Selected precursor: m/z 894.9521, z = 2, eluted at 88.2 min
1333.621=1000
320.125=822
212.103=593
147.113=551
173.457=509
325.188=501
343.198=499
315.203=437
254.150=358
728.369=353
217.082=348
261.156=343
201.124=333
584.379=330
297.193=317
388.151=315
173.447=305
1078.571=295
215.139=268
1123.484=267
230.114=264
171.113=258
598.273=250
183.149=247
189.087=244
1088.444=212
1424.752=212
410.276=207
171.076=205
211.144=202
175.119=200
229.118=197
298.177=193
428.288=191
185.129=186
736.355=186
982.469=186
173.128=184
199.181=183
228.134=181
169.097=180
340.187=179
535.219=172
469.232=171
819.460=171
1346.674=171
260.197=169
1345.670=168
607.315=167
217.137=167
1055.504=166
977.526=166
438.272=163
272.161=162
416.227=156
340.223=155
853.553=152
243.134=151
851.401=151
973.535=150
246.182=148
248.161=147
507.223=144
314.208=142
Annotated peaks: [(147.113, "y1"), (246.182, "y2"), (607.315, "y5"), (736.355, "y6"), (1123.484, "y9"), (1333.621, "y11"), (171.113, "b2"), (272.161, "b3"), (343.198, "b4"), (254.150, "b3-H2O"), (325.188, "b4-H2O"), (438.272, "b5-H2O"), (315.203, "a4"), (212.103, "internal GTA-H2O"), (230.114, "internal GTA"), (340.187, "internal PLE"), (469.232, "internal PLEE"), (598.273, "internal PLEEE")]
Proposed peptide: IGTALPLEEEETMEVK, probability 99%
Modified residues: none | Elemental formula: C77H129N17O29S | Monoisotopic mass: 1787.8863 Da | Precursor mass error: +1.9 ppm | Share of listed intensity explained: 37% | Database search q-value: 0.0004 | Precursor neutral mass: 1787.890 Da | Order taken from the database: I1-G2, P6-L7, T12-E14

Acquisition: Sample source (organism): Fusobacterium nucleatum subsp. nucleatum ATCC 23726. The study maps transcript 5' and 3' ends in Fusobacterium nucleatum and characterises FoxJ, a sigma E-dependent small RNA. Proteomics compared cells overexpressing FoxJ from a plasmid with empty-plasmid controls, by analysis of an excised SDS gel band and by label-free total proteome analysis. The sample: strain: ATCC 23726; material: cells; genome: NZ_CP028109.1. Protease for the digest: trypsin. Acquired on Orbitrap Fusion with HCD.